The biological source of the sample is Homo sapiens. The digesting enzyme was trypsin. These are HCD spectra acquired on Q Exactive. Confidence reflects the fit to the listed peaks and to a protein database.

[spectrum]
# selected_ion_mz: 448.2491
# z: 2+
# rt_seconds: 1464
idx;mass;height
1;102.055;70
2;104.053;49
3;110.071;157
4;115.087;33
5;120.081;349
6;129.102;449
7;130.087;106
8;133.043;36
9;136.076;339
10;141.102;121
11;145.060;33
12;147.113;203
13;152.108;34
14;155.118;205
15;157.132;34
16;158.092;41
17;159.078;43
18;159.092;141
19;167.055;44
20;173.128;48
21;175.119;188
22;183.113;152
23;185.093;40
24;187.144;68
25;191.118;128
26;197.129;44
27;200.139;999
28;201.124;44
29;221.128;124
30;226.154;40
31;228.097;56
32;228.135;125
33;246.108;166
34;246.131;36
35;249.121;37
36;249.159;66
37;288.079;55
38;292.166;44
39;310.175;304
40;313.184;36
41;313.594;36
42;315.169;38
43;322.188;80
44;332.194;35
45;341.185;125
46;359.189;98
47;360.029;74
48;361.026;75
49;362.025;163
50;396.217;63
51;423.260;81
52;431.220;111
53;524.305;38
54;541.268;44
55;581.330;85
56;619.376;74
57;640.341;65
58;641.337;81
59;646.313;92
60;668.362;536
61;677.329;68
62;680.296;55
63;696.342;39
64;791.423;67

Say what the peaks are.
m/z 147.113: y1 +K
m/z 310.175: y2 +Y
m/z 423.260: y3 +L
m/z 524.305: y4 +T
m/z 581.330: y5 +G
m/z 668.362: y6 +S
m/z 228.135: b2 +NI
m/z 315.169: b3 +S
m/z 129.102: y1-H2O
m/z 130.087: y1-NH3
m/z 292.166: y2-H2O
m/z 200.139: a2
m/z 228.097: int SGT-H2O
m/z 246.108: int SGT
m/z 136.076: imm. Y

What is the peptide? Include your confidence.
NISGTLYK (high, 99%)

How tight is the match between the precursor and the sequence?
+2.9 ppm, based on a calculated m/z of 448.2478.

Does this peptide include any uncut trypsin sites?
None present.